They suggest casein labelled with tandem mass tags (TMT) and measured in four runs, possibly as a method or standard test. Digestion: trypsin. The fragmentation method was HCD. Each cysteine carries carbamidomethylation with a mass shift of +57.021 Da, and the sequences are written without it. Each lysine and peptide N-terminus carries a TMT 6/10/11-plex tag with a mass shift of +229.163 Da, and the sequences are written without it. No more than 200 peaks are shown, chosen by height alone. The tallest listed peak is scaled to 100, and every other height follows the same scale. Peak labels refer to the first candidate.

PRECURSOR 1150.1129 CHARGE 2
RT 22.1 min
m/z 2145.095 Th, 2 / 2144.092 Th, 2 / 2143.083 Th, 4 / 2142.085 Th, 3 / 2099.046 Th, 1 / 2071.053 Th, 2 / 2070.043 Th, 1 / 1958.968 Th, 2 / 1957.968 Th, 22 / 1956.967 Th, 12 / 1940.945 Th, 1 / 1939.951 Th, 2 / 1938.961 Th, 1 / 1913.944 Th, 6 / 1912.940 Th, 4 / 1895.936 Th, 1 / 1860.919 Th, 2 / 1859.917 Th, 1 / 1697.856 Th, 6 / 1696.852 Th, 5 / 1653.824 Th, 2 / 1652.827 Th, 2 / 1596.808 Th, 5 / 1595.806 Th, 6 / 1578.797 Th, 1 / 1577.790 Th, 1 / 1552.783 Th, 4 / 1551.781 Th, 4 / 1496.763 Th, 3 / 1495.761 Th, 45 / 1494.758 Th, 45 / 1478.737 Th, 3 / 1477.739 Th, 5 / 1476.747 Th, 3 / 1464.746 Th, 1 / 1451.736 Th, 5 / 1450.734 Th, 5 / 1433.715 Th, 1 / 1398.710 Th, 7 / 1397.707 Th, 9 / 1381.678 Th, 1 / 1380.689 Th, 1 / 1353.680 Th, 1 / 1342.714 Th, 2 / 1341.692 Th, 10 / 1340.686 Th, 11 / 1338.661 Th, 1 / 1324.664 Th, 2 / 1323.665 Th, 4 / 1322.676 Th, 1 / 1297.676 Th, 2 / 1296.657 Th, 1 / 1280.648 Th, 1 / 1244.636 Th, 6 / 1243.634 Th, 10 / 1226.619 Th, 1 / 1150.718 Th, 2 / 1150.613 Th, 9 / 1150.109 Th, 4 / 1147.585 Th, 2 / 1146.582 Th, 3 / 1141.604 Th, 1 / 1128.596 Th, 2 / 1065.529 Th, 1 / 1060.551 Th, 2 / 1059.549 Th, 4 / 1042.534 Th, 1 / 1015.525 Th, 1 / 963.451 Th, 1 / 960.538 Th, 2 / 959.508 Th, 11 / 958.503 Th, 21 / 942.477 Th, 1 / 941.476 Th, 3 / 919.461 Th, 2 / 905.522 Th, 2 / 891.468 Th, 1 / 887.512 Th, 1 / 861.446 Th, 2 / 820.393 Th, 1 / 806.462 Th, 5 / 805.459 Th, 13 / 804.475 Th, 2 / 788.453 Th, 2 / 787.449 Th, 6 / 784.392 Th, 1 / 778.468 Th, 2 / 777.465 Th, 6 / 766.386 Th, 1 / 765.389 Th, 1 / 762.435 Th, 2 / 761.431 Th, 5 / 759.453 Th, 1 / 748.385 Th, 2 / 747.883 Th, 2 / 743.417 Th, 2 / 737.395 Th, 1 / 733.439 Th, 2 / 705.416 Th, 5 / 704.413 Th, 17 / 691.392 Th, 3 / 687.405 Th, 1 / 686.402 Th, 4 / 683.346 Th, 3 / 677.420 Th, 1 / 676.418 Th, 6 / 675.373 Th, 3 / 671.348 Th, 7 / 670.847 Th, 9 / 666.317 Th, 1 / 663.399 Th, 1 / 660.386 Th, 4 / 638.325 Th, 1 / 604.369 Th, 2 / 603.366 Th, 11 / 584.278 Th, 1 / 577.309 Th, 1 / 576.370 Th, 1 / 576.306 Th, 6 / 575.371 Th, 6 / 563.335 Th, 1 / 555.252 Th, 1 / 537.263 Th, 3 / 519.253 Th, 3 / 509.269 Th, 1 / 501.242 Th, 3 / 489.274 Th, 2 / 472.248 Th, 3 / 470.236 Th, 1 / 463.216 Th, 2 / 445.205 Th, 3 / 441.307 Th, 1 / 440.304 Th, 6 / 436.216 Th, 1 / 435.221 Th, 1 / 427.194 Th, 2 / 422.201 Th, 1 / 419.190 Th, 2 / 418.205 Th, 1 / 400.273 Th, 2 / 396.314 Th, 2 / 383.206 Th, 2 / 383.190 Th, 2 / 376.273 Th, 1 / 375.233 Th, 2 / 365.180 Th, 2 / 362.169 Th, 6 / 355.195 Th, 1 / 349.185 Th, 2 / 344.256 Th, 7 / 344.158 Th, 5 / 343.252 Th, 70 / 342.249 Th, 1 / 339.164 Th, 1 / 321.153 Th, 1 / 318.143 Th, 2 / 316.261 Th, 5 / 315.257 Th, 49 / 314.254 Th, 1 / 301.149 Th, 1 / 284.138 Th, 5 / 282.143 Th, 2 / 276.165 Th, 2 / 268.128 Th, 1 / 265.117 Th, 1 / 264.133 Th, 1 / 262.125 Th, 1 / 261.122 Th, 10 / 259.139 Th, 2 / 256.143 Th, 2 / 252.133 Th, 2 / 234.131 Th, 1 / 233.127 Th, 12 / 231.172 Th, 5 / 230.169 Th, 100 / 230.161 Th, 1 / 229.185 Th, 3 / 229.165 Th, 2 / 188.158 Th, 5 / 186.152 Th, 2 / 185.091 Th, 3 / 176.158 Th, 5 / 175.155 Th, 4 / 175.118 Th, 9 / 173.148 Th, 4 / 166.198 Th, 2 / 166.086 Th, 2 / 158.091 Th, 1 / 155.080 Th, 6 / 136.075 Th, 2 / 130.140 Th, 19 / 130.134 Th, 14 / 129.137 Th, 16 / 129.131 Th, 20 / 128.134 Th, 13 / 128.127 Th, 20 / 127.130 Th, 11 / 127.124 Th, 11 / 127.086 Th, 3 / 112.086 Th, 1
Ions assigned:
- imm(R-NH3), 112.086
- internal PG-CO, 127.086
- reporter, 127.124
- reporter, 127.130
- reporter, 128.127
- reporter, 128.134
- reporter, 129.131
- reporter, 129.137
- reporter, 130.134
- reporter, 130.140
- imm(Y), 136.075
- internal PG, 155.080
- y1-NH3, 158.091
- y1, 175.118
- internal PS, 185.091
- intact tag, 230.169
- intact tag iso1, 231.172
- internal PY-CO, 233.127
- internal PY-CO iso1, 234.131
- internal PGP, 252.133
- internal PW-CO, 256.143
- y2-NH3, 259.139
- internal PY, 261.122
- internal PY iso1, 262.125
- internal PPS-H2O, 264.133
- internal YT, 265.117
- y2, 276.165
- internal PPS, 282.143
- internal PW, 284.138
- internal VSN, 301.149
- a1, 315.257
- a1 iso1, 316.261
- internal GPPS, 339.164
- b1, 343.252
- internal PYT-H2O, 344.158
- b1 iso1, 344.256
- internal PGPP, 349.185
- internal PYT, 362.169
- y3, 375.233
- internal PPST, 383.190
- internal PWV, 383.206
- internal PGPPS, 436.216
- b2, 440.304
- b2 iso1, 441.307
- internal PYTT, 463.216
- internal PWVS, 470.236
- y4-NH3, 472.248
- y4, 489.274
- internal PGPPST, 537.263
- a3, 575.371
- y5, 576.306
- a3 iso1, 576.370
- y5 iso1, 577.309
- internal PWVSN, 584.278
- b3, 603.366
- b3 iso1, 604.369
- internal PPSTPW, 666.317
- y12(2+), 670.847
- y12(2+) iso1, 671.348
- y6, 675.373
- a4, 676.418
- a4 iso1, 677.420
- internal PWVSNV, 683.346
- b4-H2O, 686.402
- b4-H2O iso1, 687.405
- b4, 704.413
- b4 iso1, 705.416
- y14(2+), 747.883
- y14(2+) iso1, 748.385
- a5, 777.465
- a5 iso1, 778.468
- b5-H2O, 787.449
- b5-H2O iso1, 788.453
- b5, 805.459
- b5 iso1, 806.462
- y7, 861.446
- y8-NH3, 941.476
- y8-NH3 iso1, 942.477
- y8, 958.503
- y8 iso1, 959.508
- y9, 1059.549
- y9 iso1, 1060.551
- precursor-NH3(2+), 1141.604
- y10, 1146.582
- y10 iso1, 1147.585
- precursor(2+), 1150.109
- precursor(2+) iso1, 1150.613
- y11, 1243.634
- y11 iso1, 1244.636
- y12-H2O, 1322.676
- y12-NH3, 1323.665
- y12-NH3 iso1, 1324.664
- y12, 1340.686
- y12 iso1, 1341.692
- y13-NH3, 1380.689
- y13, 1397.707
- y13 iso1, 1398.710
- y14-H2O, 1476.747
- y14-NH3, 1477.739
- y14-NH3 iso1, 1478.737
- y14, 1494.758
- y14 iso1, 1495.761
- y14 iso2, 1496.763
- y15-H2O, 1577.790
- y15-H2O iso1, 1578.797
- y15, 1595.806
- y15 iso1, 1596.808
- y16, 1696.852
- y16 iso1, 1697.856
- y17, 1859.917
- y17 iso1, 1860.919
- y18-H2O, 1938.961
- y18-NH3, 1939.951
- y18-NH3 iso1, 1940.945
- y18, 1956.967
- y18 iso1, 1957.968
- y18 iso2, 1958.968
Best match: LPYTTPGPPSTPWVSNVTR
Posterior probability: 99%
Modified residues: only the fixed ones | Elemental formula: C103[13C]4H164N25[15N]O30 | Intensity explained: 84% | Bonds covered: 18 of 18 | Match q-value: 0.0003